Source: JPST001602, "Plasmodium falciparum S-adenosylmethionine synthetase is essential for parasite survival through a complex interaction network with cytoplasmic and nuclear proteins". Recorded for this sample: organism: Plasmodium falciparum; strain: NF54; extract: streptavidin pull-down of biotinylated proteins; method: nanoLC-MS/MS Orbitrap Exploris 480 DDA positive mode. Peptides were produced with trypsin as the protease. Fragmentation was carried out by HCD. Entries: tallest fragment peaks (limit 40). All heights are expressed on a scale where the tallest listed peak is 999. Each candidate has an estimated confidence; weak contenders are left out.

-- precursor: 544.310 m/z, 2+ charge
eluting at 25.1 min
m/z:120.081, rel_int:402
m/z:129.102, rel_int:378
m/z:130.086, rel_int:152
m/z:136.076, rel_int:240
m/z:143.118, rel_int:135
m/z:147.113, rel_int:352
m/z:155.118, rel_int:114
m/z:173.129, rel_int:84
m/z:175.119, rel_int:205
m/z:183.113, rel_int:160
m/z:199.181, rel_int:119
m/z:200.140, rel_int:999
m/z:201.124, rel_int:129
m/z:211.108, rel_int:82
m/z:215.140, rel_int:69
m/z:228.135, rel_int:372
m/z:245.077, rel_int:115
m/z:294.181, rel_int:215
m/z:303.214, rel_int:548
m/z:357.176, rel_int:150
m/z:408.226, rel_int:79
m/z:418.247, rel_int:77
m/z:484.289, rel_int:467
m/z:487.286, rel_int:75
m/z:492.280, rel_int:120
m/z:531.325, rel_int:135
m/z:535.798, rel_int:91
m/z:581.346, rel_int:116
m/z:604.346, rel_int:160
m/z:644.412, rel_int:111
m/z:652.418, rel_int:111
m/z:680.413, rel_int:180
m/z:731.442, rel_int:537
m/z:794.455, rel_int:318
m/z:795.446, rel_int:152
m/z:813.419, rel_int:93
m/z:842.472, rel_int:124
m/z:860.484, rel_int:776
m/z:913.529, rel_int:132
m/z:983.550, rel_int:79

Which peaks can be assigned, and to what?
int(SL-CO) 173.129
y1 175.119
int(SL-H2O) 183.113
a2 200.140
int(SL) 201.124
b2-NH3 211.108
b2 228.135
y2 303.214
b3 357.176
y8²⁺ 487.286
y4 531.325
p-NH3²⁺ 535.798
y5 644.412
y6 731.442
y7-H2O 842.472
y7 860.484

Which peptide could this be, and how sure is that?
1. NLESLIDKR, very strong, 99%
Further peaks fit a co-eluting peptide: LRVDPVNFK (2+), giving y1 147.113, y2 294.181, y3 408.226, b4 484.289, y5 604.346, b6 680.413, b7 794.455